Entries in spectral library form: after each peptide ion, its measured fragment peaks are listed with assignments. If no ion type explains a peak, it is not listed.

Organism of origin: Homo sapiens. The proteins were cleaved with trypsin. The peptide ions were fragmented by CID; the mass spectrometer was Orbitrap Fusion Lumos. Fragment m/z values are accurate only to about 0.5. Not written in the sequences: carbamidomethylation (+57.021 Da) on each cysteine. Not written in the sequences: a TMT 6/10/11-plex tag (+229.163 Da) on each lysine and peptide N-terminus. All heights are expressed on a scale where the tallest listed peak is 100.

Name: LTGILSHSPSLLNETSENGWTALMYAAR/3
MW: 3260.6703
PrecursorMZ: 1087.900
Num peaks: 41
480.14 22 y4
519.90 48 b8^2
611.31 57 y5
668.14 22 b11^2
724.51 52 y6 or b12^2
727.34 28 b5
781.68 30 b13^2
795.24 30 y7
814.39 32 b6
846.54 91 b14^2
888.04 41 b15-H2O^2
896.40 85 y8
897.40 47 y8 13C
931.61 21 b16-H2O^2
951.40 39 b7
996.01 36 b17-H2O^2
1005.04 71 b17^2
1038.40 100 b8
1039.35 35 b8 13C
1061.76 46 b18^2
1112.57 33 y20^2
1139.35 53 y10
1140.38 29 y10 13C
1174.80 19 b20-H2O^2 or b20-NH3^2
1183.58 51 b20^2
1225.07 28 b21-H2O^2 or y22^2
1234.21 31 b21^2
1253.44 60 y11
1254.41 35 y11 13C
1326.40 63 b23^2
1382.45 38 y12
1391.87 55 b24^2
1469.48 53 y13
1470.51 33 y13 13C
1473.33 56 b25^2
1509.11 36 b26^2
1544.37 19 b27^2
1570.60 41 y14
1571.56 34 y14 13C
1813.60 25 y16
1814.56 24 y16 13C
Estimated confidence: near certain, 99%

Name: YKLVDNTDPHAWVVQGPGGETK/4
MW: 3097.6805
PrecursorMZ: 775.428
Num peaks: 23
376.13 2 y1
477.17 5 y2
606.28 2 y3
633.79 10 b12^3
663.28 3 y4
666.82 22 b13^3
699.82 18 b14^3
704.41 100 b8^2
720.24 3 y5
742.60 34 b15^3
761.54 25 b16^3
817.31 16 y6
818.29 7 y6 13C
846.57 51 y14^2
874.48 23 y7
875.39 13 y7 13C
985.38 3 y8-NH3
986.33 1 y8-NH3 13C
999.58 2 b13^2
1049.11 8 b14^2
1101.42 4 y9
1102.38 3 y9 13C
1113.12 6 b15^2
Estimated confidence: near certain, 99%

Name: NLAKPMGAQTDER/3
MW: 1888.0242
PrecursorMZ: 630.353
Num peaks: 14
304.03 21 y2
443.34 9 b4^2
528.18 2 b3
557.25 5 b6^2
585.93 7 b7^2
612.35 4 b8-H2O^2
621.41 14 b8^2
624.29 3 precursor-H2O^3
685.45 3 b9^2
716.85 2 y11^2
793.43 100 b11^2
885.38 2 b4
1004.26 3 y9
1005.25 1 y9 13C
Estimated confidence: near certain, 99%